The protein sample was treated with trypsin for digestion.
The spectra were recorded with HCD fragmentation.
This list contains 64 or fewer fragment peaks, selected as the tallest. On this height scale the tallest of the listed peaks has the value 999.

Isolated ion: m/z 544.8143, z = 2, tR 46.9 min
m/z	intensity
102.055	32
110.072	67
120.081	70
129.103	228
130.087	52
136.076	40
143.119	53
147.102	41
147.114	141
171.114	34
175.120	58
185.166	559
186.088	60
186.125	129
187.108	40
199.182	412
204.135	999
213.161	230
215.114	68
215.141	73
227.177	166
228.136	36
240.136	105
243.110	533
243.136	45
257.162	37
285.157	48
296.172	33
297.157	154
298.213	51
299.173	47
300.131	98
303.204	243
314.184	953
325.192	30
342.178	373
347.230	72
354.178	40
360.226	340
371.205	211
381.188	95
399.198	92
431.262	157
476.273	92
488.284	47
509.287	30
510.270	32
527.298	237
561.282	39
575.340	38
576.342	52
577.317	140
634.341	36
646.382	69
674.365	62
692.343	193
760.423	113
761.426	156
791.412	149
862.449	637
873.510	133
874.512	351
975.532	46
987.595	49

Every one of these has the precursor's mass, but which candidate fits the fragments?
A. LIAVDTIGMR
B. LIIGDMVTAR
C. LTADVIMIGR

It is A, LIAVDTIGMR.

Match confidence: near certain, 99%
Matched peaks: y1 (175.12); a2 (199.18); b2 (227.18); b3 (298.21); y4 (476.27); y5 (577.32); y6 (692.34); y7 (791.41); y8 (862.45); y9 (975.53)